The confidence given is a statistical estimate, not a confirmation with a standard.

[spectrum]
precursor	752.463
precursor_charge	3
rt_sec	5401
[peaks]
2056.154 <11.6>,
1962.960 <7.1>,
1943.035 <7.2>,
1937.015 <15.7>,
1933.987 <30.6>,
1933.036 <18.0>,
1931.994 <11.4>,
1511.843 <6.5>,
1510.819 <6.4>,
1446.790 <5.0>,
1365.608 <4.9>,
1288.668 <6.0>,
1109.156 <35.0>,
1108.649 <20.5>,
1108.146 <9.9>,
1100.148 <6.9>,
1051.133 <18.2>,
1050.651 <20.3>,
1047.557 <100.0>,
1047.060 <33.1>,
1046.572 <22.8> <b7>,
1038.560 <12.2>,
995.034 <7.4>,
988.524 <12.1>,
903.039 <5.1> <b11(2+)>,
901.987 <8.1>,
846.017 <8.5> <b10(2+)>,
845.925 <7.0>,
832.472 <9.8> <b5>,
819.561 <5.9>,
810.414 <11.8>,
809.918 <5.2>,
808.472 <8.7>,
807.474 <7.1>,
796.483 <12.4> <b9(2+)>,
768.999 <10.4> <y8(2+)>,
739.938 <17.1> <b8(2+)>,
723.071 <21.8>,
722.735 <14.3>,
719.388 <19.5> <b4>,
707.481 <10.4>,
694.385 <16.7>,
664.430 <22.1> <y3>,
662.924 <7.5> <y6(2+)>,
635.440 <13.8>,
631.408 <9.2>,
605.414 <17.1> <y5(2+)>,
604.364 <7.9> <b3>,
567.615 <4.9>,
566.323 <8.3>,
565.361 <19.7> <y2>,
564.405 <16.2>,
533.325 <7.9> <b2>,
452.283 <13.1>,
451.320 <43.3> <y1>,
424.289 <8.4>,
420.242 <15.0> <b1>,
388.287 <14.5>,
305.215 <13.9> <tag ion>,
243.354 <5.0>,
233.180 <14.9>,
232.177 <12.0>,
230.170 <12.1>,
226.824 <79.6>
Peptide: [+304.2071]-DLADLVDK[+304.2071]IVNK[+304.2071] 99%
Elemental formula: C83[13C]21H178N18[15N]6O29
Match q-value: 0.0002
Observed mass: 2254.367 Da
Order taken from the database: none

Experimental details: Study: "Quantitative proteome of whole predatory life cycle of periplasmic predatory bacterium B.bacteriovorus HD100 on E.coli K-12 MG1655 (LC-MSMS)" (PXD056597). Species of origin: Bdellovibrio bacteriovorus HD100. Experimental condition: strain: HD100 and K-12 MG1655; material: cell pellet; genotype: wild type; medium: Ca/HEPES buffer. Digestion protease: trypsin. The instrument was Orbitrap Fusion Lumos.